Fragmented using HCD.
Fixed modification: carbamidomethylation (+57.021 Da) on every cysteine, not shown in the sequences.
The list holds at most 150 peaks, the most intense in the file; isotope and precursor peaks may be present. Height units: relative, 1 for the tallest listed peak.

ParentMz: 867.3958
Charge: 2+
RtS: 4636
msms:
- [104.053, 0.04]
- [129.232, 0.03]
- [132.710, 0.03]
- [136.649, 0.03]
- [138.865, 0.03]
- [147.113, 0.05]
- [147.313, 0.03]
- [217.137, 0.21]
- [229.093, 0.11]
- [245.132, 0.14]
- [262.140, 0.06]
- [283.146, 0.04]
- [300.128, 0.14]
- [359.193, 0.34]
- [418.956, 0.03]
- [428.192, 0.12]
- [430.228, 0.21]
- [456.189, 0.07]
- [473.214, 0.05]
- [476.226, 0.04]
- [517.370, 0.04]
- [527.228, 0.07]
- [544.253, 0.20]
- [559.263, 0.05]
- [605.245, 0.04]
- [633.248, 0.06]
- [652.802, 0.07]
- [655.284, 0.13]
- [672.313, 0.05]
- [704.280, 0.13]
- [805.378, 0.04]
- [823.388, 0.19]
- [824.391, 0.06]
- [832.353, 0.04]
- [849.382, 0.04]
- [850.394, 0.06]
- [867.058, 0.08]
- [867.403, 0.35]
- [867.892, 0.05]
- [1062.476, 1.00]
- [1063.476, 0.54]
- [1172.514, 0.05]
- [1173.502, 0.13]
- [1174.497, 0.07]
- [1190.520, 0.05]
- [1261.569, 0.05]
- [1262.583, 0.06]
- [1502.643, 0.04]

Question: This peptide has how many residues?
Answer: Residue count: 15.

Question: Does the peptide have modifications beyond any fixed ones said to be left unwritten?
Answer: No, none.

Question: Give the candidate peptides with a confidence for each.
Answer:
* MLNNAQPDQYEAPDK (prob. 0.99)

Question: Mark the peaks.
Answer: 104.053 immonium M, 147.113 y1, 217.137 a2, 229.093 internal NN, 245.132 b2, 262.140 y2, 300.128 internal NNA, 359.193 y3, 428.192 internal NNAQ, 430.228 y4, 456.189 b4-NH3, 473.214 b4, 527.228 b5-NH3, 544.253 b5, 633.248 internal PDQYE, 655.284 b6-NH3, 672.313 b6, 850.394 y7, 1062.476 y9, 1063.476 y9 iso1, 1172.514 y10-H2O, 1173.502 y10-NH3, 1174.497 y10-NH3 iso1, 1190.520 y10, 1261.569 y11

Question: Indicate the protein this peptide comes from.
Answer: Transportin-1 (TNPO1, Q92973), residues 632 to 646.

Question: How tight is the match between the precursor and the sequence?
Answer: m/z calculated: 867.3936. Resulting error: +2.5 ppm.